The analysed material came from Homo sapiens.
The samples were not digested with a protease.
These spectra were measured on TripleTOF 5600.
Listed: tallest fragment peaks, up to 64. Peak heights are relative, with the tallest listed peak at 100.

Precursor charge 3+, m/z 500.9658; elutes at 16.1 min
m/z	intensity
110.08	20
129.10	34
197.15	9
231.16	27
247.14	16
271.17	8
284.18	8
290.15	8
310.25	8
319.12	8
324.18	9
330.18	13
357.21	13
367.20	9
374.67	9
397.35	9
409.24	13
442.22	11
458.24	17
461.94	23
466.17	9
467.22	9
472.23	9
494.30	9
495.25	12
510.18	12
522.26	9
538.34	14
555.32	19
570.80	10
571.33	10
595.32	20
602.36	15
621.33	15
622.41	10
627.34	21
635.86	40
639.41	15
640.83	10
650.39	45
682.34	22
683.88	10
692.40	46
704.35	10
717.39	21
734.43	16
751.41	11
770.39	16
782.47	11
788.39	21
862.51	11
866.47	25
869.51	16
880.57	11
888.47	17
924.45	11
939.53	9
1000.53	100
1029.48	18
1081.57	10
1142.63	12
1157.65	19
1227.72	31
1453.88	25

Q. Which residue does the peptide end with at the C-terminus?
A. V, that is, valine.

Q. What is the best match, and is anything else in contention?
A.
1. KYTEVLKTHGLLV (confidence 99%)

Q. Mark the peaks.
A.
231.16 → y_2+
522.26 → b_4+
538.34 → y_5+
570.80 → b_10-NH3++
621.33 → b_5+
627.34 → b_11-NH3++
635.86 → b_11++
639.41 → y_6+
683.88 → b_12-NH3++
692.40 → b_12++
717.39 → b_6-NH3+
734.43 → b_6+
862.51 → b_7+
880.57 → y_8+
1157.65 → b_10+

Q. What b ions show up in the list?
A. b4, b5, b6, b7, b10, b11 and b12.

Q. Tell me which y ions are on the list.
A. y2, y5, y6 and y8.

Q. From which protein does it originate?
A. Large ribosomal subunit protein uL13 (RPL13A, P40429), residues 191 to 203.

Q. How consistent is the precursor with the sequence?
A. The deviation from the calculated m/z of 500.9643 is +2.9 ppm.